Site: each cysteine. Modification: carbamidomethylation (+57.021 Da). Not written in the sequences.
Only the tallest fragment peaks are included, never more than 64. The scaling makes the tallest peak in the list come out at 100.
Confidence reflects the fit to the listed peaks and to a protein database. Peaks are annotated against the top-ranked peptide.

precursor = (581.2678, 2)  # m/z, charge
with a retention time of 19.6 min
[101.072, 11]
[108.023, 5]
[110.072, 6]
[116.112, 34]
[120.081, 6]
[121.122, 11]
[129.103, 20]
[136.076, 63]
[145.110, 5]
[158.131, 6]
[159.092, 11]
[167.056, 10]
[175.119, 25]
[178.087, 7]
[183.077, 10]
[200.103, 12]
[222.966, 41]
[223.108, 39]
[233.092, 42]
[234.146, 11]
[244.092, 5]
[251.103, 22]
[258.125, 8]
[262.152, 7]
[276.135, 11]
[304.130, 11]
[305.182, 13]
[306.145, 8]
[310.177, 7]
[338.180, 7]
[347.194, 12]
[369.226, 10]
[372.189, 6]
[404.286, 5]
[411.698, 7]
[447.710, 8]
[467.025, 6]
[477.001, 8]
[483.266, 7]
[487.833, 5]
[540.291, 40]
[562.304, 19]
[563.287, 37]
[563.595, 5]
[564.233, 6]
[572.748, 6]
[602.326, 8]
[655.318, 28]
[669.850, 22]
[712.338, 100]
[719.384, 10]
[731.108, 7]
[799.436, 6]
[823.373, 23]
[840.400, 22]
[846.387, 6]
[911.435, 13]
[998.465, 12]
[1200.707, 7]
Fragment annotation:
* 175.119 = y1
* 369.226 = y3
* 483.266 = y5
* 540.291 = y6
* 655.318 = y7
* 712.338 = y8
* 840.400 = y9
* 911.435 = y10
* 998.465 = y11
* 251.103 = b2
* 823.373 = y9-NH3
* 447.710 = y10-NH3^2
* 233.092 = b2-H2O
* 304.130 = b3-H2O
* 223.108 = a2
* 200.103 = int. AQ
* 101.072 = imm Q
* 136.076 = imm Y
Peptide call: YSAQGN(deam)GGGPPR (confidence 0.99)
Modifications: deamidation on N6
Chemical formula: C48H72N16O18
Share of listed intensity explained: 53%
Taxon: Homo sapiens
Order not fixed by the main ion series: none

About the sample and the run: Organism: Homo sapiens. Fragmented by HCD.